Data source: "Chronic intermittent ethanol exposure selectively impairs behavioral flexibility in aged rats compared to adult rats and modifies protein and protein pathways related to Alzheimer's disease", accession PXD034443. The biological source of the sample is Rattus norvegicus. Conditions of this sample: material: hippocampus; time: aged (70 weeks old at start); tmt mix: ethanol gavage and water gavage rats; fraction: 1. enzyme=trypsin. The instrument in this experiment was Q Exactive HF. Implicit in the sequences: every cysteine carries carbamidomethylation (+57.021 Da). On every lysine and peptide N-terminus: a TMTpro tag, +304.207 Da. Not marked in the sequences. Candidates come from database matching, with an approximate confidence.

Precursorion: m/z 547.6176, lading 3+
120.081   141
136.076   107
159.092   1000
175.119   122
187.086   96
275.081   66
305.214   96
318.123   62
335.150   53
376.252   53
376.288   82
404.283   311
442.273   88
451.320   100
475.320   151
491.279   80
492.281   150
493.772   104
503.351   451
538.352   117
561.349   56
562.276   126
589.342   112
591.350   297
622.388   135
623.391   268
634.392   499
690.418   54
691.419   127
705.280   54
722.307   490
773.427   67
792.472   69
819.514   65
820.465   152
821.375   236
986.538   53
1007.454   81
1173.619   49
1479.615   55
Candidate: VVMWVCNLCR
ID confidence: 99%
PTMs: only the fixed ones; Calculated monoisotopic mass: 1639.8322 Da; Mass error: -0.7 ppm; Explained intensity: 61%; Backbone bonds with an ion: 8 of 9; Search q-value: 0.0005; Organism: Rattus norvegicus
Matched peaks: imm. W = 159.09, b3 = 634.39, y5 = 722.31, b2 = 503.35, b1 = 404.28, y6 = 821.38, b4 = 820.47, y4 = 562.28, y1 = 175.12, intact tag = 305.21, a1 = 376.29, y7 = 1007.45, a4 = 792.47, internal CN = 275.08, y2-NH3 = 318.12, y5-NH3 = 705.28, y2 = 335.15